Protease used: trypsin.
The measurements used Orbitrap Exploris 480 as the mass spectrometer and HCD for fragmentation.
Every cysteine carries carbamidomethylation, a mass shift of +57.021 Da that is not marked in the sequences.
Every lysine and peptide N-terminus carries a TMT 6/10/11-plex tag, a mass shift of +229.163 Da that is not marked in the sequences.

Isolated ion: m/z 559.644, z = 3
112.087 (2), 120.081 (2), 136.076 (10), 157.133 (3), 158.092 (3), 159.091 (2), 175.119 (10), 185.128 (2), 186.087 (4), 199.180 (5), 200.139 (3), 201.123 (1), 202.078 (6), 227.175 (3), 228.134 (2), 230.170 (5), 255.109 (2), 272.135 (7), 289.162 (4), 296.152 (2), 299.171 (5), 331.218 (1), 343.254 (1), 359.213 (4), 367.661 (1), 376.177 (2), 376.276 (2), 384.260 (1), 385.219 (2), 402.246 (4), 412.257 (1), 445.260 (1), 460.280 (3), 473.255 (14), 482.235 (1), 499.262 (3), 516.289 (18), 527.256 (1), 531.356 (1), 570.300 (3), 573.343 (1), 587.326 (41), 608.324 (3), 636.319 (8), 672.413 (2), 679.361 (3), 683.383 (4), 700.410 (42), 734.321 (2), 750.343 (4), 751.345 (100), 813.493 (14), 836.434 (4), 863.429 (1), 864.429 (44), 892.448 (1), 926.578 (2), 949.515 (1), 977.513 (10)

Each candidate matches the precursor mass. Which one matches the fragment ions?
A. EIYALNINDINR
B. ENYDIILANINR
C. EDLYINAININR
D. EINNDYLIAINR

Candidate B: ENYDIILANINR.

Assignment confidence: 0.99
Peak labels: 112.087 [R-NH3 immonium], 136.076 [Y immonium], 157.133 [int(LA-CO)], 158.092 [y1-NH3], 175.119 [y1], 185.128 [int(LA)], 186.087 [int(AN)], 199.180 [int(II-CO)], 200.139 [int(NI-CO)], 227.175 [int(II)], 228.134 [int(NI)], 230.170 [whole tag], 272.135 [y2-NH3], 289.162 [y2], 299.171 [int(LAN)], 331.218 [a1], 359.213 [b1], 385.219 [y3-NH3], 402.246 [y3], 412.257 [int(ILAN)], 445.260 [a2], 473.255 [b2], 499.262 [y4-NH3], 516.289 [y4], 570.300 [y5-NH3], 587.326 [y5], 608.324 [a3], 636.319 [b3], 683.383 [y6-NH3], 700.410 [y6], 734.321 [b4-NH3], 751.345 [b4], 813.493 [y7], 836.434 [a5], 864.429 [b5], 926.578 [y8], 949.515 [a6], 977.513 [b6]